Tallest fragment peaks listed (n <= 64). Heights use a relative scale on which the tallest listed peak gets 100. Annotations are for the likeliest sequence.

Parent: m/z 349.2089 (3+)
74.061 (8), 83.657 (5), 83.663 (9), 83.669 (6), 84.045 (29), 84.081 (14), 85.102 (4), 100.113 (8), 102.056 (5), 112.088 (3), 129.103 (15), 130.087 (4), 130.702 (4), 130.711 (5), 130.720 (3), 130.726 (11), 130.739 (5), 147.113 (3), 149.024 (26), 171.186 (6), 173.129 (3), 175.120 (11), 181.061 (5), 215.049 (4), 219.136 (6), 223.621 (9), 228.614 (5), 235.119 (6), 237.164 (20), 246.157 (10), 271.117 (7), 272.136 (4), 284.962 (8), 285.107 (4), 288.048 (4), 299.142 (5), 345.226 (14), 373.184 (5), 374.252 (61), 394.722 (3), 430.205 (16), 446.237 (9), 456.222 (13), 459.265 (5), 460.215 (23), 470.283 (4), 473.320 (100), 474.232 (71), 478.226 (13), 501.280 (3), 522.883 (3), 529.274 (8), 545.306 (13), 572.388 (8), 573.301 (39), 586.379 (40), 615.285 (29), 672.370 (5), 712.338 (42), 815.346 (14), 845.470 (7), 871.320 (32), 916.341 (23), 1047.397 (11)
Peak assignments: 473.320 -> y4 | 474.232 -> b4 | 374.252 -> y3 | 573.301 -> b5 | 237.164 -> y4++ | 129.103 -> y1-H2O | 84.081 -> imm(K-NH3) | 545.306 -> a5 | 456.222 -> b4-H2O | 446.237 -> a4 | 572.388 -> y5 | 74.061 -> y1++ | 373.184 -> b3 | 228.614 -> b4-H2O++ | 672.370 -> b6 | 130.087 -> y1-NH3 | 272.136 -> b2 | 112.088 -> imm(R-NH3) | 147.113 -> y1
Sequence: DRTTVVARK [99%]
Formula: C43H80N16O14
Error: +0.8 ppm
Backbone bonds with an ion: 6 of 8
Observed mass: 1044.605 Da
Residues the ladder does not order: D1-R2, A7-R8

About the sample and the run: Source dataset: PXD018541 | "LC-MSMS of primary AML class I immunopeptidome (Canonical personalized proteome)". This one is from Homo sapiens. Sample conditions: material: xenograft tumor from NSG mouse; clinical group: acute myeloid leukemia; extract: MHC class I peptides. Enzyme: none (no digestion step). The measurements were made on Q Exactive HF.